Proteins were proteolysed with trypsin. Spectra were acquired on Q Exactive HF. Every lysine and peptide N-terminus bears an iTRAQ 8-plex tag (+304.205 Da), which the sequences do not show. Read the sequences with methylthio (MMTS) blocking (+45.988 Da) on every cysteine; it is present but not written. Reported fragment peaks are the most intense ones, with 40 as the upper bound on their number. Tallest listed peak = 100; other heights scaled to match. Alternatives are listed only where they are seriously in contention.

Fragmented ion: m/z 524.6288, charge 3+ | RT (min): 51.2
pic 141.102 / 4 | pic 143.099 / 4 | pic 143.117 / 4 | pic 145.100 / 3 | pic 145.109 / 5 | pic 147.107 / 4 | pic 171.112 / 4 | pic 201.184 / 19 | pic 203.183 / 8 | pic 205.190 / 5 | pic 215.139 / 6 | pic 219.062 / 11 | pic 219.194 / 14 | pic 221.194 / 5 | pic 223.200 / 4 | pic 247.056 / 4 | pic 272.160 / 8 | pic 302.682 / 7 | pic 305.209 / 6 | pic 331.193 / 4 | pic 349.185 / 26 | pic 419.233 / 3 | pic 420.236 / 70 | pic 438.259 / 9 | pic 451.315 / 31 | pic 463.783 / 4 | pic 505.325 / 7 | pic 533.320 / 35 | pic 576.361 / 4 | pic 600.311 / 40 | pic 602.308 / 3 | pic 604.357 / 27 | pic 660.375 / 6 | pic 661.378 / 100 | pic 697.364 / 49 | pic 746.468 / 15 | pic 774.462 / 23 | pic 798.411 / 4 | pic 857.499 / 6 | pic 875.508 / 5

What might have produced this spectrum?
{"DIAGLTPCK": "confident"}

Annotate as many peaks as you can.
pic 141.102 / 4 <unknown> | pic 143.099 / 4 <unknown> | pic 143.117 / 4 <GL-CO internal> | pic 145.100 / 3 <unknown> | pic 145.109 / 5 <unknown> | pic 147.107 / 4 <unknown> | pic 171.112 / 4 <GL internal> | pic 201.184 / 19 <unknown> | pic 203.183 / 8 <unknown> | pic 205.190 / 5 <unknown> | pic 215.139 / 6 <LT internal> | pic 219.062 / 11 <PC-CO internal> | pic 219.194 / 14 <unknown> | pic 221.194 / 5 <unknown> | pic 223.200 / 4 <unknown> | pic 247.056 / 4 <PC internal> | pic 272.160 / 8 <GLT internal> | pic 302.682 / 7 <unknown> | pic 305.209 / 6 <whole tag> | pic 331.193 / 4 <unknown> | pic 349.185 / 26 <y3++> | pic 419.233 / 3 <unknown> | pic 420.236 / 70 <b1> | pic 438.259 / 9 <unknown> | pic 451.315 / 31 <y1> | pic 463.783 / 4 <unknown> | pic 505.325 / 7 <a2> | pic 533.320 / 35 <b2> | pic 576.361 / 4 <a3> | pic 600.311 / 40 <y2> | pic 602.308 / 3 <unknown> | pic 604.357 / 27 <b3> | pic 660.375 / 6 <unknown> | pic 661.378 / 100 <b4> | pic 697.364 / 49 <y3> | pic 746.468 / 15 <a5> | pic 774.462 / 23 <b5> | pic 798.411 / 4 <y4> | pic 857.499 / 6 <b6-H2O> | pic 875.508 / 5 <b6>

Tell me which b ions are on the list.
b1, b2, b3, b4, b5 and b6.

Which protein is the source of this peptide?
Photosystem I reaction center subunit III (CFC21_079761, A0A9R1I0L0), residues 74 to 82; it is shared, with other genes numbering 2.